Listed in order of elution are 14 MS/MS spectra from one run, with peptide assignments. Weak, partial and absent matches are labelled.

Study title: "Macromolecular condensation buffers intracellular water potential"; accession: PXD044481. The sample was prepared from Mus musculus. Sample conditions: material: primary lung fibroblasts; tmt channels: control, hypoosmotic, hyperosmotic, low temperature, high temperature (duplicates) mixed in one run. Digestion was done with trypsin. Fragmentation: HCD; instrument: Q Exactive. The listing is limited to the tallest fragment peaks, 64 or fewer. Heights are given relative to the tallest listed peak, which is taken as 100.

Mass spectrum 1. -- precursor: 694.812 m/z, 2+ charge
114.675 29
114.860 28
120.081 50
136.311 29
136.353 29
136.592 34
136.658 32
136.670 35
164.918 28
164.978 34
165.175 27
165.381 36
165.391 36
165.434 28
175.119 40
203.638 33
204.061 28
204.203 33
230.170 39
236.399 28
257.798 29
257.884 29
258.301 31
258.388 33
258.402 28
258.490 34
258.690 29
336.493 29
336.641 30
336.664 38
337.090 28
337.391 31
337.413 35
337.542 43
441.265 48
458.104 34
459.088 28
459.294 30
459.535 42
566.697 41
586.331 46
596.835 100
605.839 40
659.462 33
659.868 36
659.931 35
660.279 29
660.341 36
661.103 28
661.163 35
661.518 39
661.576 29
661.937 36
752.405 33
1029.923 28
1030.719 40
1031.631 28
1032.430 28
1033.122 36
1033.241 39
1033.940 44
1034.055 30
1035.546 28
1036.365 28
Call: unassigned

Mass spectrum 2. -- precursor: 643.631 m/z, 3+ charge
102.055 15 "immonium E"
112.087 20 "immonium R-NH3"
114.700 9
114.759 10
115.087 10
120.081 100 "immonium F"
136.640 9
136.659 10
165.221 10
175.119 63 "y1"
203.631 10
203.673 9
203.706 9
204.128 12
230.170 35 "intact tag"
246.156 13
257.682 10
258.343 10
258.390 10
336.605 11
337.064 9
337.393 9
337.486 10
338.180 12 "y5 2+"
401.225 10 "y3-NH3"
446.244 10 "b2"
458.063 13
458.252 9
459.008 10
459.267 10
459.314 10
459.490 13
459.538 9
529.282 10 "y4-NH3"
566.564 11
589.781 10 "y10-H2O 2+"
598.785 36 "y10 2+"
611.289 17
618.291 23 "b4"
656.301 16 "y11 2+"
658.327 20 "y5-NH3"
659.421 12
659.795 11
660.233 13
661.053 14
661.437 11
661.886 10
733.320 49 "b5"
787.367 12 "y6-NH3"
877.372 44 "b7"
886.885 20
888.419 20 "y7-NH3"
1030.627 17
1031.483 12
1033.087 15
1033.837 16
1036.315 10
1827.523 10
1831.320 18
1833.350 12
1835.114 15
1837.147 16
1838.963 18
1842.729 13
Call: (tmt)-SEGDDSGFTEEQSRR
Confidence: strong
Lower-ranked matches: none

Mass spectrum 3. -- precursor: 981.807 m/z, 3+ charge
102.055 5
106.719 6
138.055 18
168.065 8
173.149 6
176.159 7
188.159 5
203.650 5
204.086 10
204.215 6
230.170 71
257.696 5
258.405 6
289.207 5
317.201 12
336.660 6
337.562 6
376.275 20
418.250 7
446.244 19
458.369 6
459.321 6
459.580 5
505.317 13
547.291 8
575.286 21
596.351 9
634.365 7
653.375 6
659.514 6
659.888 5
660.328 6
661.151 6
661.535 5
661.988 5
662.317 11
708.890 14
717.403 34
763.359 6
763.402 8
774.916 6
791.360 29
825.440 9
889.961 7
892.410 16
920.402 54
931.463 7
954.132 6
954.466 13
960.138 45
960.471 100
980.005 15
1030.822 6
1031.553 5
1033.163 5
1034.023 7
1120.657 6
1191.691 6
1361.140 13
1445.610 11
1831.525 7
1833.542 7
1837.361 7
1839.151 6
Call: no reliable match

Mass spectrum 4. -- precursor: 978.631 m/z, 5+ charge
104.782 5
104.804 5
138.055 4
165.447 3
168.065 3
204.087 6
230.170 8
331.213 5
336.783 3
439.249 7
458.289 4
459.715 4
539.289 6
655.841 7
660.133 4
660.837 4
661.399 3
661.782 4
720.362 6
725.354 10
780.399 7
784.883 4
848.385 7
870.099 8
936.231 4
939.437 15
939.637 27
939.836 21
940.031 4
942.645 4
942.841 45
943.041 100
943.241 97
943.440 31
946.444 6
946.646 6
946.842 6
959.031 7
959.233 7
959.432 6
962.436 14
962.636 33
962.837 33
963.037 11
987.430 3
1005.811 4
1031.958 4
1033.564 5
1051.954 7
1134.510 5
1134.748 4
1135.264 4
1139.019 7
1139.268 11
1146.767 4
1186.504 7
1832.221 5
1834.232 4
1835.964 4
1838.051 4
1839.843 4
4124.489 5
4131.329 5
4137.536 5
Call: unidentified

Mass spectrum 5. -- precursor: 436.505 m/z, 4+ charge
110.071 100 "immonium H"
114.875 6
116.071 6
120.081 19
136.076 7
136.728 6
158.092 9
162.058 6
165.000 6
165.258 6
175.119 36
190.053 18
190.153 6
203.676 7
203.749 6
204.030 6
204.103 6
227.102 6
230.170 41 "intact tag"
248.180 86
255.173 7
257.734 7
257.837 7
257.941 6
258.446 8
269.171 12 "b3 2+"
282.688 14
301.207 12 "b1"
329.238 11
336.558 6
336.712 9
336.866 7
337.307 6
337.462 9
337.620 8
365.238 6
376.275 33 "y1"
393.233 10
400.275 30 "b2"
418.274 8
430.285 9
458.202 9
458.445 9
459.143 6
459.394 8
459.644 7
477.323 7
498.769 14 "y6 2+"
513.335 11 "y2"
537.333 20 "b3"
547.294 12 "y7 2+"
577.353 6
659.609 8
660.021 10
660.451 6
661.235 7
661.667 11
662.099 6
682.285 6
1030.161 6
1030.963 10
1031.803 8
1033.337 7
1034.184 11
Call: (tmt)-AVHIPPEEQHK(tmt)
Confidence: moderate
Lower-ranked matches: none

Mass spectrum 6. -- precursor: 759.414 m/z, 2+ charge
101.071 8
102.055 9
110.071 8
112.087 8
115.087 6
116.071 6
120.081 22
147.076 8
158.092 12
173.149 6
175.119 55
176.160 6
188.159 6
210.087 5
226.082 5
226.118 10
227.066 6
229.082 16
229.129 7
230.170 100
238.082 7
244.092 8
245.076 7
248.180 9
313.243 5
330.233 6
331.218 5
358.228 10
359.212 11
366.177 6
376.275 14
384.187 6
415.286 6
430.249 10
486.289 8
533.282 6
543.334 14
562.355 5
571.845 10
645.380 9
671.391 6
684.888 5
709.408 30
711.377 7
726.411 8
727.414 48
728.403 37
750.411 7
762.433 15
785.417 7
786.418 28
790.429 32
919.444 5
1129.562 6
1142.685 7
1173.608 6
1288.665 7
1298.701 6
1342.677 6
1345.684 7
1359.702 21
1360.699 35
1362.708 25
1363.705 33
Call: unidentified

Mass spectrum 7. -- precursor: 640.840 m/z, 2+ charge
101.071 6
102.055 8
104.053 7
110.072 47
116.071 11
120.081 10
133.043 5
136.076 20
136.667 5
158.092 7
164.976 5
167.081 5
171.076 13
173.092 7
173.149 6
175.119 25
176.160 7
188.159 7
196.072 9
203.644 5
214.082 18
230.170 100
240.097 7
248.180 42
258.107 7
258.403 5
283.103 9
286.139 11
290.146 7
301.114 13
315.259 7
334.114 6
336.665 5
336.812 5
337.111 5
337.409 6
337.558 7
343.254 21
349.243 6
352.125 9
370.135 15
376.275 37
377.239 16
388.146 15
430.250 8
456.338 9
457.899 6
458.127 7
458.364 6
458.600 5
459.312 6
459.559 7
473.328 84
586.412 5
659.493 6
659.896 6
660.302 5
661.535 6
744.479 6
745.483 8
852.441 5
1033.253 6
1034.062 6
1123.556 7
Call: unassigned

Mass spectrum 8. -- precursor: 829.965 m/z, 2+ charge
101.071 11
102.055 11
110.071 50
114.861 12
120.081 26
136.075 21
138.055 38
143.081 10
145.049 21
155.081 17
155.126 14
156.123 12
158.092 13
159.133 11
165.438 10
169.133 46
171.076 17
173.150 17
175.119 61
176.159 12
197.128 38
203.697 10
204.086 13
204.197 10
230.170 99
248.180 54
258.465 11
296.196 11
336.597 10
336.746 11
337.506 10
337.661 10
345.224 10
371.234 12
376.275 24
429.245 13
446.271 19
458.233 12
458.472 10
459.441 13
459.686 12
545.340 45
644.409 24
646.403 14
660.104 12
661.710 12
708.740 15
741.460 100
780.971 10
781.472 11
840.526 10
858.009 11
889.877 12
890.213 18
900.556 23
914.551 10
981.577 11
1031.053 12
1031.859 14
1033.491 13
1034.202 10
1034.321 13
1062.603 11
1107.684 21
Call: unassigned

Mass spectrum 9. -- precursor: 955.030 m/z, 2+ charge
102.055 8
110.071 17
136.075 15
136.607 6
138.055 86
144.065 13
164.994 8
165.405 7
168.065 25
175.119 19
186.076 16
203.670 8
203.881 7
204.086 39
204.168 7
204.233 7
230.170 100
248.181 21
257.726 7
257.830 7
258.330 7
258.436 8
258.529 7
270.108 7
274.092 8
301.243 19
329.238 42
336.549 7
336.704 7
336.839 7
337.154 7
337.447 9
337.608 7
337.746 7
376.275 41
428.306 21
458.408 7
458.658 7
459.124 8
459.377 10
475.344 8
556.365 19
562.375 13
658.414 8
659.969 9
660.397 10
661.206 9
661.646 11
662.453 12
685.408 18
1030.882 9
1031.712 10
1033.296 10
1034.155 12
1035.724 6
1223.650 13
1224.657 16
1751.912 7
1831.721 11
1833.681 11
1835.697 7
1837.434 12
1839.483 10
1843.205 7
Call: no peptide assigned

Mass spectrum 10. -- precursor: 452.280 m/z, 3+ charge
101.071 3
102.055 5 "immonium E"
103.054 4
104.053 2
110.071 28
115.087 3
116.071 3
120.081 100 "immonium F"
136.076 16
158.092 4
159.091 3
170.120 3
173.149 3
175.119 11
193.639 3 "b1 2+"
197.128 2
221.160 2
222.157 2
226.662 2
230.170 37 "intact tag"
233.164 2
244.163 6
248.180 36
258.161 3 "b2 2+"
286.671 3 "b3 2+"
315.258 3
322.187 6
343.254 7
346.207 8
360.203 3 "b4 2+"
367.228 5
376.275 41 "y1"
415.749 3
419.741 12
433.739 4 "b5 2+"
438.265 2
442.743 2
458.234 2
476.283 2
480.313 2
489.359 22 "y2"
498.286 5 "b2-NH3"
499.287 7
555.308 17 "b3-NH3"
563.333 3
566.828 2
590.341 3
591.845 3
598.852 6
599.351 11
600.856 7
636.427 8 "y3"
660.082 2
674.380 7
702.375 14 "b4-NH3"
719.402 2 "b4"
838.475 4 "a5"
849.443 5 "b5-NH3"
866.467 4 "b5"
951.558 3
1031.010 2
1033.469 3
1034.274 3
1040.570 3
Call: (tmt)-REGFFLK(tmt)
Confidence: strong
Lower-ranked matches: none

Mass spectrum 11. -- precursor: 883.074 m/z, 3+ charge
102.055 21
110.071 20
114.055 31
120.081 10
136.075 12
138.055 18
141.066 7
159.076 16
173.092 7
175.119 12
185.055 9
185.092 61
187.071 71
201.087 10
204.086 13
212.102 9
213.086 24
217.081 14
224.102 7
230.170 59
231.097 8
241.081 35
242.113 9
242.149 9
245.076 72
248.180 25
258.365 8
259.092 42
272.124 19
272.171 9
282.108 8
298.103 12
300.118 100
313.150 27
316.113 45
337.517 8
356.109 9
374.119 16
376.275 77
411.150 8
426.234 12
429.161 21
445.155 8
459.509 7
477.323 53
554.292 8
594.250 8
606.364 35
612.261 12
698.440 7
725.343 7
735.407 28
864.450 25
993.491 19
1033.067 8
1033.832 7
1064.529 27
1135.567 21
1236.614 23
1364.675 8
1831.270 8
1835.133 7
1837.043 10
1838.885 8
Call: none found

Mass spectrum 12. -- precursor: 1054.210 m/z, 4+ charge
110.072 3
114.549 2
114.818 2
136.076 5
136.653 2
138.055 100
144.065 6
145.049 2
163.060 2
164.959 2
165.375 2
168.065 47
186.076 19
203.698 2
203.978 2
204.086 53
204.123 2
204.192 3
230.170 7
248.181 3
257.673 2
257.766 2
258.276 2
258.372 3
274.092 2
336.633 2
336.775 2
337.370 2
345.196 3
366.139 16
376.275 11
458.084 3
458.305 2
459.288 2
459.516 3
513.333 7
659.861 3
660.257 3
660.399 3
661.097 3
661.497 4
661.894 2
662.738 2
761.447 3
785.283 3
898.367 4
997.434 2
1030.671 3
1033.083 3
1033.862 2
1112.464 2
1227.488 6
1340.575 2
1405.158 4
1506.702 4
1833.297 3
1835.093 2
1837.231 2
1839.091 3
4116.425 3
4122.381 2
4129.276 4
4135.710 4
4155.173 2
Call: unknown

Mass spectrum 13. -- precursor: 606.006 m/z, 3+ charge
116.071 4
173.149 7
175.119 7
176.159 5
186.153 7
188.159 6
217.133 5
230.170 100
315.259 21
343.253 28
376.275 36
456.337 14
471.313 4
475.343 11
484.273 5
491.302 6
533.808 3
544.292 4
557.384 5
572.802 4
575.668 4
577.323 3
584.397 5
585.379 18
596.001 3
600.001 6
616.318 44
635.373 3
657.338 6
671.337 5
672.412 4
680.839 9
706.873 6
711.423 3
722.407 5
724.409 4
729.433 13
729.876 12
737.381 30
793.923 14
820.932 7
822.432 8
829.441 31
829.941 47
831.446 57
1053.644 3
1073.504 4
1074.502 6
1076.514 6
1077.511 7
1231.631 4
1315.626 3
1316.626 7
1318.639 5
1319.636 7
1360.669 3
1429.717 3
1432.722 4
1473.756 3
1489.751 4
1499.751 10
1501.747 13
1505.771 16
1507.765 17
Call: unassigned

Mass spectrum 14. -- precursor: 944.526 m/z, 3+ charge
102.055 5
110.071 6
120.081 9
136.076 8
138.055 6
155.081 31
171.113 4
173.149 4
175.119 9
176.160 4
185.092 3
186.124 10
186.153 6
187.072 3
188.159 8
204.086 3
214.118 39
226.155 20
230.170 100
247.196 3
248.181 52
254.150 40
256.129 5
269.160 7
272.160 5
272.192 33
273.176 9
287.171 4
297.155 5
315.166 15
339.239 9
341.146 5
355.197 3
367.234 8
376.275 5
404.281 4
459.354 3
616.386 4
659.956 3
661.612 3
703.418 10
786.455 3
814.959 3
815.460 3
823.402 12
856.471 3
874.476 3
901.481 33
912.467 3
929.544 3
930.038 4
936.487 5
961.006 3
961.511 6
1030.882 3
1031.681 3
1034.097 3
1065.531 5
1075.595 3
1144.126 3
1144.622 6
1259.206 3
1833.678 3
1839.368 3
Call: unidentified